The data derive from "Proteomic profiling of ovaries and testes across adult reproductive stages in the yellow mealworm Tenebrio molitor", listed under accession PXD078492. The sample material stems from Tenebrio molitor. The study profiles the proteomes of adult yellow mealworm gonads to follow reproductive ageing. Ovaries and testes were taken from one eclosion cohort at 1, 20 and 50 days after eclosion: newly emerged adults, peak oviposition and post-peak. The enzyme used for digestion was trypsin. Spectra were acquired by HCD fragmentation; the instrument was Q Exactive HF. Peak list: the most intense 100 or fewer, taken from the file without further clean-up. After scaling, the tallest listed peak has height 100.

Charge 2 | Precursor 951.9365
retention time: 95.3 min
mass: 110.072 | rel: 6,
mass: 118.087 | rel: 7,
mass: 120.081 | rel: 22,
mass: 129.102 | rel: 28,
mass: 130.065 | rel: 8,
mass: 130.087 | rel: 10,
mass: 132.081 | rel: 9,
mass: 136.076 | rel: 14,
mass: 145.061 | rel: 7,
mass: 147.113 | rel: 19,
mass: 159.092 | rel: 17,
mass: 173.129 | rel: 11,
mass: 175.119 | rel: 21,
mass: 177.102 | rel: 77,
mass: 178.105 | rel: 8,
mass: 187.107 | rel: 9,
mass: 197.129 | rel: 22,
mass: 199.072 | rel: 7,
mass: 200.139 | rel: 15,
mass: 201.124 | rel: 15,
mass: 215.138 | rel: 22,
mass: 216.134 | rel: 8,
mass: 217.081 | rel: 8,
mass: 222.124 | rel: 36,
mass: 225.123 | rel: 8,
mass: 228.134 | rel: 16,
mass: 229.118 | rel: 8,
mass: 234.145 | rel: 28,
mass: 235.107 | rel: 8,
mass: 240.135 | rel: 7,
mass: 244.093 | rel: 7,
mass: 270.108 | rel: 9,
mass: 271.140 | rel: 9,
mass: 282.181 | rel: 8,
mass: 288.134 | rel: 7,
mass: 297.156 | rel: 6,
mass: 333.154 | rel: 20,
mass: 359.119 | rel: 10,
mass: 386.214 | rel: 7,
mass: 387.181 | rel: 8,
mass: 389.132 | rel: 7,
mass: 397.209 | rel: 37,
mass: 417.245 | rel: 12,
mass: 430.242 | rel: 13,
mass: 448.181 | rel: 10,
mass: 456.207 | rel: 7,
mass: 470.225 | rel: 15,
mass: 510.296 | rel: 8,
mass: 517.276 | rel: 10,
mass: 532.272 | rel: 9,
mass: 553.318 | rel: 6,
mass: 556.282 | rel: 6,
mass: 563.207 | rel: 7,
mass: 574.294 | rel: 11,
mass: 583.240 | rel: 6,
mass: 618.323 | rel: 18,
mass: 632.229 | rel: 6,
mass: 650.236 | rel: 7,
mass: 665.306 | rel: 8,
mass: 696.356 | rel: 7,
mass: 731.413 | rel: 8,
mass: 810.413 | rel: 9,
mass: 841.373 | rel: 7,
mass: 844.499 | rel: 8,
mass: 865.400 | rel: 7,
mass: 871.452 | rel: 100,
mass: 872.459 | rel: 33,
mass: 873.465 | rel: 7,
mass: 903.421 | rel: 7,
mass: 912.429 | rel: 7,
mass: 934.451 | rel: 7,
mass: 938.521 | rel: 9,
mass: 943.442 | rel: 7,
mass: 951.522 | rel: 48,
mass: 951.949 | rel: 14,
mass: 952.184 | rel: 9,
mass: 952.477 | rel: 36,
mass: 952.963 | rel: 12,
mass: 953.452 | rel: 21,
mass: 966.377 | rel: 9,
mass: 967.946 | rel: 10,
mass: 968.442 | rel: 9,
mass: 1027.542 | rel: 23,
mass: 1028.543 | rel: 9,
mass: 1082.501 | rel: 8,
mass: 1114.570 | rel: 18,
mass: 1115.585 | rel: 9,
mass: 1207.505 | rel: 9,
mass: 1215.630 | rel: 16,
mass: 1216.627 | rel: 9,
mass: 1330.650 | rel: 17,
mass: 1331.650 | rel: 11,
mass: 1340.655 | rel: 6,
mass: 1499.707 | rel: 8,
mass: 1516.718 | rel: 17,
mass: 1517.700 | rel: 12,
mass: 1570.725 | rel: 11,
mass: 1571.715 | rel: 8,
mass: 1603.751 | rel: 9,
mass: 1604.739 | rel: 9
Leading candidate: (+57.02)-FQDDSWEKNWIYSK
Match confidence: 70%
Not ruled out: none
Fragment annotation:
120.081  immonium F
129.102  y(1)-H2O
130.087  y(1)-NH3
136.076  immonium Y
147.113  y(1)
159.092  immonium W
177.102  a(1)
178.105  a(1) isotope
216.134  y(2)-H2O
234.145  y(2)
333.154  b(2)
359.119  QDD internal
397.209  y(3)
448.181  b(3)
510.296  y(4)
563.207  b(4)
618.323  y(9)-H2O^2
632.229  b(5)-H2O
650.236  b(5)
810.413  y(6)
841.373  y(13)-NH3^2
938.521  y(7)
1207.505  b(9)
1340.655  y(10)
1570.725  y(12)
1571.715  y(12) isotope